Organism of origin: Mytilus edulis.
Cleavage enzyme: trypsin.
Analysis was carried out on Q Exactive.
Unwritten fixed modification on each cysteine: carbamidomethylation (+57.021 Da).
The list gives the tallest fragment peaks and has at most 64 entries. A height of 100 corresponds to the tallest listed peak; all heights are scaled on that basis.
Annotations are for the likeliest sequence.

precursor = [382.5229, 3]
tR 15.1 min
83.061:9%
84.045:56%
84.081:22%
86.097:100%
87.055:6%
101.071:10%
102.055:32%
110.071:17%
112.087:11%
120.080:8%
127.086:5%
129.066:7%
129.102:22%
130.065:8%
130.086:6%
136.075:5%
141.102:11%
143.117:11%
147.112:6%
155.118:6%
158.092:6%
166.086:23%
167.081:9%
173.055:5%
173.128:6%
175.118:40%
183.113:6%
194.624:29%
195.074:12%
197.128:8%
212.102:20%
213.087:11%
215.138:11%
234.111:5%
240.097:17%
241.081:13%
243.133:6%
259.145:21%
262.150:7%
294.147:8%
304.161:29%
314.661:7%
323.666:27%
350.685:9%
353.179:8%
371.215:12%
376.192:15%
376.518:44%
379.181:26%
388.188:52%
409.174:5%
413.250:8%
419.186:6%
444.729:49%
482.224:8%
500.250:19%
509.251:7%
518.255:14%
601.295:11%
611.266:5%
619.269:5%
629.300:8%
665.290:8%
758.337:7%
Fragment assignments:
ion	m/z
y1 +R	175.12
y3(2+) +GR	194.62
y4(2+) +E	259.15
y5(2+) +E	323.67
y6(2+) +E	388.19
y7(2+) +I	444.73
y8(2+) +E	509.25
y1-NH3	158.09
y3-NH3	371.22
y5-NH3	629.30
y5-H2O(2+)	314.66
y6-NH3	758.34
y6-H2O(2+)	379.18
b2-H2O	240.10
b2-NH3	241.08
b3-H2O	353.18
b4-H2O	482.22
b5-H2O	611.27
a1	101.07
precursor-H2O(3+)	376.52
int. EI-CO	215.14
int. EI	243.13
immonium E-H2O	84.05
immonium L/I	86.10
immonium E	102.06
immonium R-NH3	112.09
Best match: QEIEEEGRR
Reliability: 99%
PTMs: none
Elemental formula: C45H76N16O19
Calculated monoisotopic mass: 1144.5473 Da
Mass error: -0.3 ppm
Precursor neutral mass: 1144.547 Da